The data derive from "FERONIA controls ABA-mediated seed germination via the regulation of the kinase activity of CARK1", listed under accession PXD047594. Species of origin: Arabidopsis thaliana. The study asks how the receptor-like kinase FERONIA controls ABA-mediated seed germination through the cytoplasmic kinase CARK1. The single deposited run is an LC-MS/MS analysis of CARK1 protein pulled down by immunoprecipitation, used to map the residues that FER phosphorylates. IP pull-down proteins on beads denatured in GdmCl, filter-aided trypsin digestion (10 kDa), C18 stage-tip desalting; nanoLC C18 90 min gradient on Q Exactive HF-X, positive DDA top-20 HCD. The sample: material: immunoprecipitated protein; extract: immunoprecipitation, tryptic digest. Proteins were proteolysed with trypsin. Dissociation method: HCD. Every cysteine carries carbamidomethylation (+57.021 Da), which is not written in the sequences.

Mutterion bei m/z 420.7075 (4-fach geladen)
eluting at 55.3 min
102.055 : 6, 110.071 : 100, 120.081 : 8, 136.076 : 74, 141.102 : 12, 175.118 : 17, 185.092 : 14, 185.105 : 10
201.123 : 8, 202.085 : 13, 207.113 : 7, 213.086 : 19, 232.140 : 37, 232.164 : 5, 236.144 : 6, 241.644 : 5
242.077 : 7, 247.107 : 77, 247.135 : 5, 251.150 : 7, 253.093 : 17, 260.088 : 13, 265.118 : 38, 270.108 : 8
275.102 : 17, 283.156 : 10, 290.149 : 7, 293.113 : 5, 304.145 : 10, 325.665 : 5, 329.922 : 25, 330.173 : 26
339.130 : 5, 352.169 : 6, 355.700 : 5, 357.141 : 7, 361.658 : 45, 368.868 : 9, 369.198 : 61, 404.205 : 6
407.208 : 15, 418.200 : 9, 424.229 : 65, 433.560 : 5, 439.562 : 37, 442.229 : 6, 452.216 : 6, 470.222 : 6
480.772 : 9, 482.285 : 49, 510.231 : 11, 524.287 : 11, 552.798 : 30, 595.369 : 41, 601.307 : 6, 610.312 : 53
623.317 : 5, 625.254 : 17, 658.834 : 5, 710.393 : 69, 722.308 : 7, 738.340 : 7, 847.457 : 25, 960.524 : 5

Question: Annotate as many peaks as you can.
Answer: y1 at 175.118, y2 at 232.140, y3 at 369.198, y3^2 at 185.105, y4 at 482.285, y4^2 at 241.644, y5 at 595.369, y6 at 710.393, y6^2 at 355.700, y7 at 847.457, y7^2 at 424.229, y7^3 at 283.156, y8^2 at 480.772, y9^2 at 524.287, y10^2 at 552.798, y10^3 at 368.868, y3-17 at 352.169, y11-17^2 at 601.307, a1 at 102.055, SL internal at 201.123, LH internal at 251.150, HD internal at 253.093, imm H at 110.071, imm F at 120.081

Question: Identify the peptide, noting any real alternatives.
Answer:
1. EFANNGSLHDILHGR (prob. 90%)